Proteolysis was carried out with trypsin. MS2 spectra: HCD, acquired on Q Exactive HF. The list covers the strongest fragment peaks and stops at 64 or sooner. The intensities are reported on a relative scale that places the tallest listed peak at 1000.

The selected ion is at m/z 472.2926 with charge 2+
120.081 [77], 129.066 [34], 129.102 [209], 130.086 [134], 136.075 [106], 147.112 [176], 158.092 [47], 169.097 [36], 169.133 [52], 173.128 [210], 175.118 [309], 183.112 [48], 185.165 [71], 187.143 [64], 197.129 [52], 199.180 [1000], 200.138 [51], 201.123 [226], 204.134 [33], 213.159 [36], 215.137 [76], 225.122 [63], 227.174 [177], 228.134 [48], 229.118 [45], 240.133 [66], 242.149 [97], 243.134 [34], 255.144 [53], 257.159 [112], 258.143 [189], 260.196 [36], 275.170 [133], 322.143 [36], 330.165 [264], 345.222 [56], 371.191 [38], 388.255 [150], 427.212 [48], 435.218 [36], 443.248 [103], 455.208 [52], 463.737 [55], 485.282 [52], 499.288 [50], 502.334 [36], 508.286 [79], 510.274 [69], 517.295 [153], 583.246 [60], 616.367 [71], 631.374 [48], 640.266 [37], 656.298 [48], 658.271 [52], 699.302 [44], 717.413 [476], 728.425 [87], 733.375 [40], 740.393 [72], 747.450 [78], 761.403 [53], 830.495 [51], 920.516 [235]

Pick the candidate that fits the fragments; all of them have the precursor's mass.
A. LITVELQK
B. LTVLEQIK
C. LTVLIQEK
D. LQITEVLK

Answer: A (LITVELQK). Looking at matched b and y ions, we get 8 for A, 6 for B, 4 for C and 4 for D.

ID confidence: 0.99
Labelled peaks:
| m/z | ion |
|---|---|
| 129.102 | y1-H2O |
| 130.086 | y1-NH3 |
| 147.112 | y1 |
| 173.128 | TV-CO internal |
| 183.112 | TV-H2O internal |
| 187.143 | IT-CO internal |
| 197.129 | IT-H2O internal |
| 199.180 | a2 |
| 201.123 | TV internal |
| 215.137 | IT internal |
| 225.122 | EL-H2O internal |
| 227.174 | b2 |
| 229.118 | VE internal |
| 242.149 | LQ internal |
| 243.134 | EL internal |
| 257.159 | y2-H2O |
| 258.143 | y2-NH3 |
| 275.170 | y2 |
| 330.165 | TVE internal |
| 371.191 | ELQ internal |
| 388.255 | y3 |
| 443.248 | ITVE internal |
| 499.288 | y4-H2O |
| 517.295 | y4 |
| 616.367 | y5 |
| 717.413 | y6 |
| 830.495 | y7 |